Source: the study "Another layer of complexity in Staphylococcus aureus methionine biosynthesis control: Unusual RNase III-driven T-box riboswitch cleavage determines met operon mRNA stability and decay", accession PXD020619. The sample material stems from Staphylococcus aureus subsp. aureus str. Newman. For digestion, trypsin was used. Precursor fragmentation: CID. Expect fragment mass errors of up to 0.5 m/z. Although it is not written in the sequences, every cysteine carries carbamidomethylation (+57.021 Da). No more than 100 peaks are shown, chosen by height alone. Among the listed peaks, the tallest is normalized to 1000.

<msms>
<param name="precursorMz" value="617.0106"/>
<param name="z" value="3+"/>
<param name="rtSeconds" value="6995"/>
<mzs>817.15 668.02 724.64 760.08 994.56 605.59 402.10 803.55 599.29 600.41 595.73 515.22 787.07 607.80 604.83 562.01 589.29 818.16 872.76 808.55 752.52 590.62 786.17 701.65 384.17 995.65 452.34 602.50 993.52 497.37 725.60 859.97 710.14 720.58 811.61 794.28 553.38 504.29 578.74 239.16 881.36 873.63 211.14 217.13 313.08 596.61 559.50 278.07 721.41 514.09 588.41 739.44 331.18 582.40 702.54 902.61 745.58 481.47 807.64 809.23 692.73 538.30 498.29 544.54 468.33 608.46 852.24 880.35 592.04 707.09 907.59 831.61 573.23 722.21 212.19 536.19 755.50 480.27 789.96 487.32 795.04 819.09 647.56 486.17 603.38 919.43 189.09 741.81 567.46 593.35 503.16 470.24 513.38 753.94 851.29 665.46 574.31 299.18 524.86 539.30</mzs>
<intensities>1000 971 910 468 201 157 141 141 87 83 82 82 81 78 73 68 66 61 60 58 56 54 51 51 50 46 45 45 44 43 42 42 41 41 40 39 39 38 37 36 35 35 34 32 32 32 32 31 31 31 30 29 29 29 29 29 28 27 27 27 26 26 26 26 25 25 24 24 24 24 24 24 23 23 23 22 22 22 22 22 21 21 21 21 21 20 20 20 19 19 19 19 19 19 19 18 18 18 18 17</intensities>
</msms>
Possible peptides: {"DTNAIIVYTLIKPEMK": "firm, 99%"}
Mods: none | Chemical formula: C84H141N19O25S | Calculated monoisotopic mass: 1848.0067 Da | Mass error: +1.8 ppm | Explained intensity: 51% | Bonds covered: 6 of 15 | Organism: Staphylococcus aureus | Residues the ladder does not order: D1-T2, I6-K12, P13-E14, M15-K16
Peak identities: y2 = 278.07, y4 = 504.29, y11++ = 668.02, y12++ = 724.64, y13++ = 760.08, y14++ = 817.15, b2 = 217.13, b3 = 331.18, b4 = 402.10, b5 = 515.22